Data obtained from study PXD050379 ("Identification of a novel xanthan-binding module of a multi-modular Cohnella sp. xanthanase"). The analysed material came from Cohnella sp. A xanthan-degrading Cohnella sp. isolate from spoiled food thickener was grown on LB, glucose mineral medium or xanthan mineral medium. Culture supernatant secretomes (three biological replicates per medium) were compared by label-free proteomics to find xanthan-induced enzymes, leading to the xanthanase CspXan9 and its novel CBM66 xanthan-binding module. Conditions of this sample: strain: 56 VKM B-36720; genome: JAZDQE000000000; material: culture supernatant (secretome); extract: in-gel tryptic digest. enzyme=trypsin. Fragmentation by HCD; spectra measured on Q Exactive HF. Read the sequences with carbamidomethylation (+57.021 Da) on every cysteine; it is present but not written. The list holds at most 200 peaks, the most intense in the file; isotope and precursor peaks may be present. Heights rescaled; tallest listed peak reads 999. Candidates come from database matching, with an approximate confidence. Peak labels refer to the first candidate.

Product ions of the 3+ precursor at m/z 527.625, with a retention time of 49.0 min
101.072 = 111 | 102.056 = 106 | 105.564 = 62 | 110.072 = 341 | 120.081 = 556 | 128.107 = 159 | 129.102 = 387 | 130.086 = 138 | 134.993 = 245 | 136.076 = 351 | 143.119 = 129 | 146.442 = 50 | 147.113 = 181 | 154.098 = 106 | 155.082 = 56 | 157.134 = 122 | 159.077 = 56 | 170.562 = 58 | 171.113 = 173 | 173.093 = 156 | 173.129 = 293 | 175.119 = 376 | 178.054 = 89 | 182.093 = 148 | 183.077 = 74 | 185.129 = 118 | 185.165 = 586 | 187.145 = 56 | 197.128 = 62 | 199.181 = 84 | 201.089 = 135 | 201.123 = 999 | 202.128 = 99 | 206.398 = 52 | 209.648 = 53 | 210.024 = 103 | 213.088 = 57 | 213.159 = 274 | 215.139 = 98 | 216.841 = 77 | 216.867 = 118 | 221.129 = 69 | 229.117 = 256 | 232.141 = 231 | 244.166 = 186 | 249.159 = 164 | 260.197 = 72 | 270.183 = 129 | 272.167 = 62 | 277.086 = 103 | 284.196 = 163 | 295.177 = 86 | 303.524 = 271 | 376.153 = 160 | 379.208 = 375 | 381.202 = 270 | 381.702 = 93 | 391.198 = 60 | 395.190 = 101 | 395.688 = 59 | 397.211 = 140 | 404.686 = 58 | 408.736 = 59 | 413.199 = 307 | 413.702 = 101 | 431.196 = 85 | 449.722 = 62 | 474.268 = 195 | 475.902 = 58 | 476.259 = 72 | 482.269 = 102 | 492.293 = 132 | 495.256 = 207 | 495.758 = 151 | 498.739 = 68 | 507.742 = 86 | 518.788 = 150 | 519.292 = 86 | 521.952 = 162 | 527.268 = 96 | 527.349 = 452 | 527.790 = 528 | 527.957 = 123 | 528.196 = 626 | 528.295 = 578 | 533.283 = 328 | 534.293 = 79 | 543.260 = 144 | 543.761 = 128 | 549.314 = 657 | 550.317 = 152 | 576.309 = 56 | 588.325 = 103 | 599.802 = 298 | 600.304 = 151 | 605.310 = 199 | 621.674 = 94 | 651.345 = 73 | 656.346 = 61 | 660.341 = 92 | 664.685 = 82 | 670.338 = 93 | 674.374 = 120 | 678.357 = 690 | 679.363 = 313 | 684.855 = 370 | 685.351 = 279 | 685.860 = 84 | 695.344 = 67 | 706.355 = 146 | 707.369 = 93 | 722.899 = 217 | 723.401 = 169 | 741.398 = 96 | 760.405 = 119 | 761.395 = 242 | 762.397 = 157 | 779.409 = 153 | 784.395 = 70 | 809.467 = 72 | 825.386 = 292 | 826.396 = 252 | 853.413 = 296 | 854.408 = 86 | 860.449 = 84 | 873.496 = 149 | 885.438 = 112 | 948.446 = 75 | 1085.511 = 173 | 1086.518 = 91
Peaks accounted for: 175.119 y1 +R; 533.283 y4 +PNF; 670.338 y5 +H; 885.438 y7 +TN; 507.742 y8^2 +E; 1085.511 y9 +A; 543.260 y9^2; 599.802 y10^2 +L; 656.346 y11^2 +L; 684.855 y12^2 +G; 741.398 y13^2 +L; 213.159 b2 +VL; 270.183 b3 +G; 498.739 y8-18^2; 185.165 a2; 521.952 parent-17^3; 284.196 int LGL; 102.056 Imm-E; 110.072 Imm-H; 120.081 Imm-F; 543.761 y9^2 isotope; 600.304 y10^2 isotope; 685.351 y12^2 isotope; 1086.518 y9 isotope
Candidates, best first:
#1 VLGLLAETNHPNFR, probability 0.99
Theoretical neutral mass: 1579.8471 Da
Intensity explained: 23%
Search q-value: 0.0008
Precursor neutral mass: 1579.853 Da